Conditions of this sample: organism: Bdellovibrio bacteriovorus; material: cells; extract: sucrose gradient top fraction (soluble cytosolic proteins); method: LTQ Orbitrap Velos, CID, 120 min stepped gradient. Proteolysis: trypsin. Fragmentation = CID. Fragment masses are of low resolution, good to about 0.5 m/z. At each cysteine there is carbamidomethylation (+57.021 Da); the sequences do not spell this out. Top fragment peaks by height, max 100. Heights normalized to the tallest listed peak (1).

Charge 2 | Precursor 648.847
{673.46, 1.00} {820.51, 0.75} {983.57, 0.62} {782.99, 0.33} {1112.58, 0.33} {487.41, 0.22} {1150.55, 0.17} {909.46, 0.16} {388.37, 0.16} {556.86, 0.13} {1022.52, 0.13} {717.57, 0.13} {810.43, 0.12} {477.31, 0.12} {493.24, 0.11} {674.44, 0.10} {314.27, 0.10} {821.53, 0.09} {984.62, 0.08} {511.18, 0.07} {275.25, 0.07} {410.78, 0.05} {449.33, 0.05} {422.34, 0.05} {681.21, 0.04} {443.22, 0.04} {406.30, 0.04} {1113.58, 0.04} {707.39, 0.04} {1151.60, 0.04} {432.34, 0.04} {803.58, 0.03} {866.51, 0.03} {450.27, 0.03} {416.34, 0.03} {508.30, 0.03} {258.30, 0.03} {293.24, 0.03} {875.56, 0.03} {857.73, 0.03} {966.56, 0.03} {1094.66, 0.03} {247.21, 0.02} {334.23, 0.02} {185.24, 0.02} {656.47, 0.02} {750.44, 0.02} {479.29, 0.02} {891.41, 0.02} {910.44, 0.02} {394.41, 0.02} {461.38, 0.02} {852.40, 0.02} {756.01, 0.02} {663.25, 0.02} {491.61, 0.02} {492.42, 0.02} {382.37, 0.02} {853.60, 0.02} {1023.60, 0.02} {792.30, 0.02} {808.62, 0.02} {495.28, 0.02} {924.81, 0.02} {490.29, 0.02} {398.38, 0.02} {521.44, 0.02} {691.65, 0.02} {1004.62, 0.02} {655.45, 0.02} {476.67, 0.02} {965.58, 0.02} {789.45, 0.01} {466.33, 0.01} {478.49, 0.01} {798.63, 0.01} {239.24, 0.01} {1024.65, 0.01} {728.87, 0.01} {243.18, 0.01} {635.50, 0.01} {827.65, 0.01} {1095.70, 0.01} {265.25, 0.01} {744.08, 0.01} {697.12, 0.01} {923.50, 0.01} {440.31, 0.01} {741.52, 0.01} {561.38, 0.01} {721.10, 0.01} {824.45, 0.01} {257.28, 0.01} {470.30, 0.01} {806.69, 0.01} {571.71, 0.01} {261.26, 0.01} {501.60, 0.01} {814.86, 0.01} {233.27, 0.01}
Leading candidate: ALEYFGEVLQK
Match confidence: secure, 99%
Chemical formula: C61H93N13O18
Theoretical neutral mass: 1295.6762 Da
Share of listed intensity explained: 72%
Cleavages seen: 8 of 10
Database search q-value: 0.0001
From protein: diguanylate cyclase (Bd3766, Q6MGZ9)
Protein positions: 206-216
Precursor neutral mass: 1295.679 Da
Order taken from the database: A1-L2, G6-E7
Fragment assignments: {"185.24": "b2", "258.30": "y2-NH3", "275.25": "y2", "314.27": "b3", "388.37": "y3", "410.78": "y7++", "449.33": "a4", "477.31": "b4", "478.49": "b4 isotope", "487.41": "y4", "556.86": "y9++", "656.47": "y6-NH3", "673.46": "y6", "674.44": "y6 isotope", "803.58": "y7-NH3", "810.43": "b7", "820.51": "y7", "821.53": "y7 isotope", "891.41": "b8-H2O", "909.46": "b8", "910.44": "b8 isotope", "966.56": "y8-NH3", "983.57": "y8", "984.62": "y8 isotope", "1022.52": "b9", "1023.60": "b9 isotope", "1094.66": "y9-H2O", "1095.70": "y9-H2O isotope", "1112.58": "y9", "1113.58": "y9 isotope", "1150.55": "b10", "1151.60": "b10 isotope"}